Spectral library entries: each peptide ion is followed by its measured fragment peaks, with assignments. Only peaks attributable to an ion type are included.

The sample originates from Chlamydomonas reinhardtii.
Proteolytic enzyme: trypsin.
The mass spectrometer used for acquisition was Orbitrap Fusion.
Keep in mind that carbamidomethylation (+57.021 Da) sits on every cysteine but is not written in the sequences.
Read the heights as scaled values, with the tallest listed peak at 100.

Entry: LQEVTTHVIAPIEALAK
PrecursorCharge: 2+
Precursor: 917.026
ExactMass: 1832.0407
peak_mz: [218.150,242.150,340.188,371.193,741.446,812.492,908.491,925.568,1021.567,1024.645,1092.598,1161.710,1363.782]
int: [37,32,46,100,49,48,54,96,40,99,86,54,34]
ion: ["y2","b2","PIE internal","b3","y7","y8","b8","y9","b9","y10","b10","y11","y13"]
Conf.: 99%